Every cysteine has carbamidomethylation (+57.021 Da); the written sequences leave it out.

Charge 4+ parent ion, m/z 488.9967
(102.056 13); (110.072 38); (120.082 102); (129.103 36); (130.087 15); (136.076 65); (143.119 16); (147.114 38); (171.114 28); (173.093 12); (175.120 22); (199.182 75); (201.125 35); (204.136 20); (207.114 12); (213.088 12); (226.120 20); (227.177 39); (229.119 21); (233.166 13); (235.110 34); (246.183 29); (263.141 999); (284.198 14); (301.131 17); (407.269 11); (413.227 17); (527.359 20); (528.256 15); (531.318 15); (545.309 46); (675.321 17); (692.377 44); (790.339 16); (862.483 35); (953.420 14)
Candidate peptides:
1. VEVPHPDLLYDFDTHR | 90%
Share of listed intensity explained: 20%
Backbone bonds with an ion: 7 of 15
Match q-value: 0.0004
Protein: Bem2p (BEM2, Q5AGW7)
Position in protein: 381-396
Taxon: Candida albicans
Order not shown by the fragments: V1-E2, V3-L9, T14-H15
Peak labels:
102.056,immonium E
110.072,immonium H
120.082,immonium F
136.076,immonium Y
175.120,y1
201.125,a2
207.114,y3++
229.119,b2
413.227,y3
528.256,y4
675.321,y5
790.339,y6
953.420,y7

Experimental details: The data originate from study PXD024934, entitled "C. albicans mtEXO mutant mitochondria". The biological source of the sample is Candida albicans. Conditions of this sample: material: isolated mitochondria; extract: FASP trypsin digest. Proteolytic enzyme: trypsin. Instrument: LTQ Orbitrap Elite; fragmentation: HCD.